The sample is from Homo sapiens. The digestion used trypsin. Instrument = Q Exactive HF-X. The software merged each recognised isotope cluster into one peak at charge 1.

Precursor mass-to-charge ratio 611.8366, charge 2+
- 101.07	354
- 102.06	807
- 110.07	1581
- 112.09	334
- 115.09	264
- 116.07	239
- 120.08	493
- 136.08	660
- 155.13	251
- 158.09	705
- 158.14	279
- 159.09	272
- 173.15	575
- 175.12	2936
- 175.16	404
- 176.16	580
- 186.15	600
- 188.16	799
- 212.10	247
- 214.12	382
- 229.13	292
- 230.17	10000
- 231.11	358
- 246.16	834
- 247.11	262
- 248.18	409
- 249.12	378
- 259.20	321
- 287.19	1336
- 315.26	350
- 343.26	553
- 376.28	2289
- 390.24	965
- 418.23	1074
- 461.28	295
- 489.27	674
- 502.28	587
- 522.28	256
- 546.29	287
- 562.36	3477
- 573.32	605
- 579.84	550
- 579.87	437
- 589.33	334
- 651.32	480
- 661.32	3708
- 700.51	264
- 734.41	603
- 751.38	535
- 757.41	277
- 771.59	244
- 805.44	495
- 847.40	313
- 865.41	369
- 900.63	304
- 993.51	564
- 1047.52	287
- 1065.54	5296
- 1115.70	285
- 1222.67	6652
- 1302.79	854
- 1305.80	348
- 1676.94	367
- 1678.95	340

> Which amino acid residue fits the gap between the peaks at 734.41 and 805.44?
For a gap of 71.03, the match is alanine (A), with residue mass 71.04.

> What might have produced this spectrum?
[+229.1629]-GMAGDWK[+229.1629] (very strong)

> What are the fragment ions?
- 159.09: immonium W
- 230.17: intact tag
- 259.20: a1
- 287.19: b1
- 376.28: y1
- 390.24: a2
- 418.23: b2
- 461.28: a3
- 489.27: b3
- 546.29: b4
- 562.36: y2
- 661.32: b5
- 734.41: y4
- 805.44: y5
- 847.40: b6
- 1222.67: prec

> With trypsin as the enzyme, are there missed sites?
None were missed.

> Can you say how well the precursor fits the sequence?
By calculation the m/z is 611.8364, which means an error of +0.4 ppm.